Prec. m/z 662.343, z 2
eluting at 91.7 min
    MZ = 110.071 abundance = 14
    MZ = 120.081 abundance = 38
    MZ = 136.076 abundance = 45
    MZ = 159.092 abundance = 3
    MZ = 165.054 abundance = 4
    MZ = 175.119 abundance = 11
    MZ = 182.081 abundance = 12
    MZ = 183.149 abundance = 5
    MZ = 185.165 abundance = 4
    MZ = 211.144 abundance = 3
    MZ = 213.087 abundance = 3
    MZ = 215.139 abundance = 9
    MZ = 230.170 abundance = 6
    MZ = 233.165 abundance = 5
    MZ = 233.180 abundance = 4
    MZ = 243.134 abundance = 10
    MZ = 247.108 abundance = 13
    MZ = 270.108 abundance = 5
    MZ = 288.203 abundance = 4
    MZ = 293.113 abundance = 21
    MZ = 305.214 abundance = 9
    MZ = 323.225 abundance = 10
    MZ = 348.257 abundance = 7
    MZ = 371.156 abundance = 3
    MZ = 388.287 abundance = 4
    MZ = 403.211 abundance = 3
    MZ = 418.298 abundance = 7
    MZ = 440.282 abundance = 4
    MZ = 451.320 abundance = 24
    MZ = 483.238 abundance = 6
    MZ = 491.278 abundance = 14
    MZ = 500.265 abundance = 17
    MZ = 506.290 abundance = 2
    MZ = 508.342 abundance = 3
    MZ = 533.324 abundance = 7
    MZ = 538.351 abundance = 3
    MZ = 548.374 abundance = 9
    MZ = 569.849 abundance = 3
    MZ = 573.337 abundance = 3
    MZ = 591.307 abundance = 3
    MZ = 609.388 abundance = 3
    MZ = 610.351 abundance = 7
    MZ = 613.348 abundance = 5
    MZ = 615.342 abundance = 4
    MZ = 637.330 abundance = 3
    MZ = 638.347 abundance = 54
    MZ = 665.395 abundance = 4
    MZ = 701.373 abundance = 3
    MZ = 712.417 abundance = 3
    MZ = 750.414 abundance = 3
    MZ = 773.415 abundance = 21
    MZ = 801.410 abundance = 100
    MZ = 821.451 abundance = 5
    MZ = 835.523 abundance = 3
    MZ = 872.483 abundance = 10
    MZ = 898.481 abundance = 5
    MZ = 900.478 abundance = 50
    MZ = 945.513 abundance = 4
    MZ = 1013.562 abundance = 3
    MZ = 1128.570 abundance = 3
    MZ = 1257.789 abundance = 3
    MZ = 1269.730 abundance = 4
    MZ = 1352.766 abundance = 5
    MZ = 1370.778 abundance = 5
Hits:
- [+304.2071]-GEFYVIEY (0.98)
Modifications: a TMTpro tag on the N-terminus | Elemental formula: C58[13C]7H91N9[15N]2O18 | Share of listed intensity explained: 61% | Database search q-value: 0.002
Fragment assignments:
ion	m/z
Imm-F	120.081
Imm-Y	136.076
y1	182.081
int(IE-CO)	215.139
int(IE)	243.134
y2-H2O	293.113
intact tag	305.214
b2	491.278
a3	610.351
b3	638.347
a4	773.415
b4	801.410
a5	872.483
b5	900.478
b6	1013.562

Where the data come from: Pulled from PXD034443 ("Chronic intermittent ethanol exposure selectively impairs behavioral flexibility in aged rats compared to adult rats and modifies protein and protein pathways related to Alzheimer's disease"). Sampled organism(s): Rattus norvegicus. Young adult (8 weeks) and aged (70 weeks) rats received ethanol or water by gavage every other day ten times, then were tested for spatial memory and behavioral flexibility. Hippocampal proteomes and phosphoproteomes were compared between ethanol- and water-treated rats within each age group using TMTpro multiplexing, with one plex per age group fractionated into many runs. Conditions of this sample: material: hippocampus; time: aged (70 weeks old at start); tmt mix: ethanol gavage and water gavage rats; fraction: 19. For digestion, trypsin was used. For these measurements the instrument was Q Exactive HF.